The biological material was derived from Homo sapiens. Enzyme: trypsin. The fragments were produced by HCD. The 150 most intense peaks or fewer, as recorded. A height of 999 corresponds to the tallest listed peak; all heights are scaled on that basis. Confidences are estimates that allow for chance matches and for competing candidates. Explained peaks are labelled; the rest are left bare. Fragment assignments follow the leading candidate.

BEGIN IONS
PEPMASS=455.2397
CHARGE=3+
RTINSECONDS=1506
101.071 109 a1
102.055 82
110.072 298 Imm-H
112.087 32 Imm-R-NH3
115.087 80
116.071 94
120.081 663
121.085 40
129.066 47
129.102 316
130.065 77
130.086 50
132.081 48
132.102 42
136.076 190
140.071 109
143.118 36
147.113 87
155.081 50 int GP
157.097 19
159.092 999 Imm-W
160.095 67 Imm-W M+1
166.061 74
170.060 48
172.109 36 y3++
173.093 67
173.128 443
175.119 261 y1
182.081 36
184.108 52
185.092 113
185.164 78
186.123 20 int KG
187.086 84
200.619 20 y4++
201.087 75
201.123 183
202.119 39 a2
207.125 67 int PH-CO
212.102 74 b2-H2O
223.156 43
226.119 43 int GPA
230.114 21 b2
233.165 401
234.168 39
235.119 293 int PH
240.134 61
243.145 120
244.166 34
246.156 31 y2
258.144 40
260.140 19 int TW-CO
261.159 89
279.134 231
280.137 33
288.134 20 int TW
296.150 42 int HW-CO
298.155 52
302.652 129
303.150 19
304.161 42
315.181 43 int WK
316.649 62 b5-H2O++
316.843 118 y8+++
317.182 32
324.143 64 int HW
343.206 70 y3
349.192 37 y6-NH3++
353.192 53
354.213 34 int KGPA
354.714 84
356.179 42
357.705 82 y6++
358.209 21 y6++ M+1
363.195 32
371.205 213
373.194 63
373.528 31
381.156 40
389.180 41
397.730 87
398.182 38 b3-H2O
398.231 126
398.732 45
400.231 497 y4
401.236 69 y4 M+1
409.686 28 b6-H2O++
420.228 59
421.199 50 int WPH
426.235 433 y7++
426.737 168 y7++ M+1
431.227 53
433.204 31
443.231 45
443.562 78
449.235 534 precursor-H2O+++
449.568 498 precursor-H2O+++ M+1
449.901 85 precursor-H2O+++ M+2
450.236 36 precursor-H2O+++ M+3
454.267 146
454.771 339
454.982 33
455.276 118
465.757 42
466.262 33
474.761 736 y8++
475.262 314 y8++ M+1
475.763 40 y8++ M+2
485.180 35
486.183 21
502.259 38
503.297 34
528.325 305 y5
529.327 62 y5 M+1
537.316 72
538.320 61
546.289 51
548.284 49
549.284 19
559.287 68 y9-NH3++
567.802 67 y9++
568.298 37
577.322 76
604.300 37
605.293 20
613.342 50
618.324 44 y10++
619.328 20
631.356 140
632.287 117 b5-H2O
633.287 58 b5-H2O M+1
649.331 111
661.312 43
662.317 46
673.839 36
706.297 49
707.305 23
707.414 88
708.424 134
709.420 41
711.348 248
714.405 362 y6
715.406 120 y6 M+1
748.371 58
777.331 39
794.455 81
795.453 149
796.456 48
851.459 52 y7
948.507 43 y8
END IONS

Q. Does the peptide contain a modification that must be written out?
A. Negative.

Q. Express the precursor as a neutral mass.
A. The calculation (m/z − 1.00728) × 3 returns 1362.697 Da.

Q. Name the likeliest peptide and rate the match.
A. QTWPHWKGPAR - 99%